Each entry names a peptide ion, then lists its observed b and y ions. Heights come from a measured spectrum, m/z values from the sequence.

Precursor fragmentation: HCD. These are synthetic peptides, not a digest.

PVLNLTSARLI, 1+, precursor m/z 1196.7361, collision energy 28
  424.255 = 24 "b4"
  537.340 = 34 "b5"
  638.387 = 24 "b6"
  952.557 = 100 "b9"
  1065.641 = 55 "b10"

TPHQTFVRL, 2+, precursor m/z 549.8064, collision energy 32
  132.102 = 1 "y1"
  199.108 = 4 "b2"
  288.203 = 3 "y2"
  336.167 = 6 "b3"
  387.271 = 1 "y3"
  450.756 = 100 "y7²⁺"
  484.259 = 6 "b8²⁺"
  499.283 = 13 "y8²⁺"
  534.340 = 4 "y4"
  635.388 = 34 "y5"
  763.446 = 50 "y6"
  900.505 = 19 "y7"

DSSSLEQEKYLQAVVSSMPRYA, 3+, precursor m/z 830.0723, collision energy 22
  506.272 = 78 "y4"
  637.313 = 36 "y5"
  640.804 = 8 "b11²⁺"
  704.833 = 18 "b12²⁺"
  724.345 = 43 "y6"
  740.352 = 100 "b13²⁺"
  789.886 = 53 "b14²⁺"
  811.377 = 89 "y7"
  839.420 = 24 "b15²⁺"
  882.936 = 11 "b16²⁺"
  910.445 = 73 "y8"
  935.480 = 7 "y16²⁺"
  1009.514 = 14 "y9"
  1080.551 = 14 "y10"

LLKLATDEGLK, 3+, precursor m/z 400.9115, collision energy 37
  147.113 = 100 "y1"
  227.175 = 13 "b2"
  260.197 = 33 "y2"
  317.218 = 94 "y3"
  355.270 = 22 "b3"
  446.261 = 83 "y4"
  468.354 = 15 "b4"
  487.779 = 7 "y9²⁺"
  539.392 = 7 "b5"
  561.288 = 47 "y5"
  662.336 = 38 "y6"
  733.373 = 68 "y7"
  755.466 = 1 "b7"
  846.457 = 70 "y8"
  974.552 = 3 "y9"

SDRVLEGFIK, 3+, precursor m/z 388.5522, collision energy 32
  147.113 = 57 "y1"
  180.087 = 6 "b3²⁺"
  203.066 = 5 "b2"
  204.136 = 3 "y3²⁺"
  229.622 = 2 "b4²⁺"
  232.647 = 1 "y4²⁺"
  260.197 = 46 "y2"
  359.167 = 100 "b3"
  407.265 = 8 "y3"
  458.236 = 81 "b4"
  464.287 = 55 "y4"
  481.295 = 8 "y8²⁺"
  538.809 = 12 "y9²⁺"
  571.320 = 42 "b5"
  593.329 = 43 "y5"
  700.362 = 3 "b6"
  706.413 = 6 "y6"
  757.384 = 6 "b7"
  904.452 = 3 "b8"

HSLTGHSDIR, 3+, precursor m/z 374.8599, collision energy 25
  175.119 = 12 "y1"
  225.098 = 21 "b2"
  288.203 = 46 "y2"
  314.164 = 28 "y5²⁺"
  317.159 = 27 "b6²⁺"
  338.182 = 3 "b3"
  342.675 = 11 "y6²⁺"
  360.675 = 5 "b7²⁺"
  393.199 = 26 "y7²⁺"
  403.230 = 17 "y3"
  418.188 = 9 "b8²⁺"
  439.230 = 2 "b4"
  449.741 = 13 "y8²⁺"
  474.730 = 2 "b9²⁺"
  490.262 = 100 "y4"
  493.257 = 43 "y9²⁺"
  496.251 = 35 "b5"
  627.321 = 7 "y5"
  633.310 = 1 "b6"
  684.342 = 14 "y6"
  785.390 = 15 "y7"

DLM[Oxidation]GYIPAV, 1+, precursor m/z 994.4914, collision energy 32
  189.123 = 3 "y2"
  229.118 = 6 "b2"
  286.176 = 53 "y3"
  376.154 = 30 "b3"
  399.260 = 21 "y4"
  433.175 = 96 "b4"
  596.238 = 100 "b5"
  709.323 = 14 "b6"
  877.412 = 1 "b8"

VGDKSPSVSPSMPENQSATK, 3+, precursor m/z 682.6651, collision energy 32
  147.113 = 3 "y1"
  157.097 = 9 "b2"
  244.129 = 2 "b5²⁺"
  248.160 = 4 "y2"
  272.124 = 6 "b3"
  319.198 = 2 "y3"
  336.172 = 1 "b7²⁺"
  385.706 = 1 "b8²⁺"
  400.219 = 4 "b4"
  406.230 = 6 "y4"
  429.222 = 8 "b9²⁺"
  437.717 = 42 "y8²⁺"
  477.748 = 4 "b10²⁺"
  487.251 = 9 "b5"
  503.237 = 6 "y9²⁺"
  521.264 = 4 "b11²⁺"
  534.288 = 3 "y5"
  584.304 = 1 "b6"
  586.784 = 1 "b12²⁺"
  595.280 = 14 "y11²⁺"
  638.796 = 2 "y12²⁺"
  648.331 = 10 "y6"
  671.336 = 10 "b7"
  770.404 = 20 "b8"
  777.374 = 9 "y7"
  857.436 = 27 "b9"
  874.427 = 100 "y8"
  1005.467 = 9 "y9"
  1041.521 = 7 "b11"
  1092.499 = 9 "y10"
  1172.562 = 5 "b12"
  1189.552 = 10 "y11"
  1276.584 = 1 "y12"

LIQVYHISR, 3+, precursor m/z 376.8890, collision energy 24
  175.119 = 13 "y1"
  188.121 = 1 "y3²⁺"
  227.175 = 31 "b2"
  256.651 = 58 "y4²⁺"
  262.151 = 40 "y2"
  338.182 = 50 "y5²⁺"
  355.234 = 5 "b3"
  375.235 = 61 "y3"
  377.716 = 1 "b6²⁺"
  387.716 = 37 "y6²⁺"
  451.746 = 86 "y7²⁺"
  454.302 = 1 "b4"
  477.774 = 1 "b8²⁺"
  508.288 = 68 "y8²⁺"
  512.294 = 62 "y4"
  675.357 = 100 "y5"
  754.425 = 1 "b6"
  774.426 = 40 "y6"
  902.484 = 4 "y7"

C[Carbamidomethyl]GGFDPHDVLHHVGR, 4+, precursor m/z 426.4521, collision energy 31
  175.119 = 43 "y1"
  218.059 = 19 "b2"
  232.140 = 18 "y2"
  234.638 = 66 "y4²⁺"
  275.081 = 30 "b3"
  303.167 = 25 "y5²⁺"
  331.209 = 42 "y3"
  357.193 = 60 "y9³⁺"
  359.709 = 5 "y6²⁺"
  389.544 = 100 "y10³⁺"
  409.243 = 12 "y7²⁺"
  466.757 = 49 "y8²⁺"
  468.268 = 53 "y4"
  495.916 = 3 "y13³⁺"
  535.286 = 64 "y9²⁺"
  537.176 = 22 "b5"
  583.812 = 24 "y10²⁺"
  605.327 = 22 "y5"
  718.411 = 12 "y6"
  817.479 = 5 "y7"
  932.506 = 10 "y8"

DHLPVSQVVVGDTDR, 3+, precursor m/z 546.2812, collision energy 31
  175.119 = 19 "y1"
  253.093 = 13 "b2"
  281.653 = 2 "b5²⁺"
  290.146 = 2 "y2"
  325.169 = 3 "b6²⁺"
  331.659 = 5 "y6²⁺"
  366.177 = 30 "b3"
  381.193 = 1 "y7²⁺"
  389.198 = 11 "b7²⁺"
  391.194 = 26 "y3"
  438.732 = 11 "b8²⁺"
  463.230 = 9 "b4"
  488.267 = 1 "b9²⁺"
  506.221 = 11 "y4"
  562.298 = 24 "b5"
  563.242 = 96 "y5"
  649.330 = 7 "b6"
  662.310 = 100 "y6"
  761.379 = 61 "y7"
  777.389 = 48 "b7"
  860.447 = 22 "y8"
  876.457 = 52 "b8"
  975.526 = 11 "b9"
  988.506 = 2 "y9"

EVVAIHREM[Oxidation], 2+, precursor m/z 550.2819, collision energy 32
  166.053 = 9 "y1"
  229.118 = 71 "b2"
  294.632 = 19 "y4²⁺"
  295.096 = 2 "y2"
  328.187 = 29 "b3"
  351.174 = 20 "y5²⁺"
  386.692 = 29 "y6²⁺"
  399.224 = 18 "b4"
  436.226 = 42 "y7²⁺"
  451.197 = 27 "y3"
  467.759 = 3 "b8²⁺"
  485.761 = 6 "y8²⁺"
  512.308 = 2 "b5"
  588.256 = 100 "y4"
  649.367 = 1 "b6"
  701.340 = 56 "y5"
  772.377 = 86 "y6"
  805.468 = 2 "b7"
  871.445 = 48 "y7"
  934.510 = 2 "b8"

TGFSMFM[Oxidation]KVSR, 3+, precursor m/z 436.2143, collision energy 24
  159.076 = 29 "b2"
  175.119 = 2 "y1"
  262.151 = 6 "y2"
  306.145 = 4 "b3"
  318.679 = 1 "y5²⁺"
  361.219 = 7 "y3"
  392.213 = 10 "y6²⁺"
  393.177 = 1 "b4"
  457.733 = 17 "y7²⁺"
  489.314 = 10 "y4"
  501.249 = 84 "y8²⁺"
  574.783 = 95 "y9²⁺"
  603.294 = 100 "y10²⁺"
  636.350 = 5 "y5"
  783.418 = 11 "y6"
  914.459 = 4 "y7"
  1001.491 = 4 "y8"